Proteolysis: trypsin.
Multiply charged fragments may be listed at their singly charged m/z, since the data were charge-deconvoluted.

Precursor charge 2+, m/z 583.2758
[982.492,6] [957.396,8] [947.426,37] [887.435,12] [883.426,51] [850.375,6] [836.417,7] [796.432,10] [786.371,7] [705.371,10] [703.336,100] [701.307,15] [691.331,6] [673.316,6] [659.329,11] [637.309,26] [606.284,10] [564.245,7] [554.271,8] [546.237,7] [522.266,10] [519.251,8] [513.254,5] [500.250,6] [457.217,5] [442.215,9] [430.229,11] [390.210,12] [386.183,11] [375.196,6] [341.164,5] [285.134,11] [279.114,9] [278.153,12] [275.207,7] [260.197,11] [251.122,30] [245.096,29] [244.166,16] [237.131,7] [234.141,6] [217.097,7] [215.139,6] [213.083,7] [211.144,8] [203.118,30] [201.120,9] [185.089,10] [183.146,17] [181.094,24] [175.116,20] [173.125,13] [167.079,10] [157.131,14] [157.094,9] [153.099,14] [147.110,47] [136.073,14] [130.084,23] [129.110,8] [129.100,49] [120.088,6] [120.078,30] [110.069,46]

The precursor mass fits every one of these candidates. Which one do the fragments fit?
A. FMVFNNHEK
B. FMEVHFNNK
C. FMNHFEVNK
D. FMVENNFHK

Candidate B, FMEVHFNNK. Compare the matched b and y ions: 3 for A, 6 for B, 3 for C and 4 for D.

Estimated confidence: 99%
Explained peaks:
110.069  imm. H
120.078  imm. F
147.110  y1
251.122  a2
279.114  b2
375.196  y3
522.266  y4
659.329  y5
887.435  y7